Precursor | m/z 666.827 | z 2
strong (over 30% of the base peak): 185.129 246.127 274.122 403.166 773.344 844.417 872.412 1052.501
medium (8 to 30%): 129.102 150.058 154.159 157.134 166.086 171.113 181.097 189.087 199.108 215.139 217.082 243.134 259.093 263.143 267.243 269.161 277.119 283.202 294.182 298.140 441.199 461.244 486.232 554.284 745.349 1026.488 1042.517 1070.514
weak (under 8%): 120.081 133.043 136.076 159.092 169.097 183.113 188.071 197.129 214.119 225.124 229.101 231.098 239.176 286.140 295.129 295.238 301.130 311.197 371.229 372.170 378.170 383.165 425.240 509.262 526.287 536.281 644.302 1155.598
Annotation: y1 (150.06) | y2 (263.14) | b7-H2O 2+ (378.17) | y4 (461.24) | b4 (486.23) | b6 (644.30) | a7 (745.35) | b7 (773.34) | a8 (844.42) | b8 (872.41) | a10 (1042.52) | b10-H2O (1052.50) | b10 (1070.51)
Match: RDVDGTEVPTLM (0.99)
Monoisotopic mass: 1331.6391 Da
Matched intensity: 37%
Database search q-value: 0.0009
From protein: Translationally-controlled tumor protein homolog (tct-1, Q93573)
Location: 159-170
Observed mass: 1331.639 Da
Cleavage: one end was not made by the enzyme
Order taken from the database: R1-D4, G5-T6, P9-T10

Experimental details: Sample species: Caenorhabditis elegans. Sample conditions: strain: syp-4::ha(ie29); gfp::cosa-1(meIs8); genotype: HA-tagged SYP-4, GFP-tagged COSA-1; material: meiotic nuclei from germline; time: young adult (48 hours after L1); medium: peptone-enriched nematode growth medium with E. coli OP50; treatment: bait: anti-HA antibody (SYP-4::HA); extract: anti-HA immunoprecipitation, in-gel digestion. The peptides result from digestion with chymotrypsin.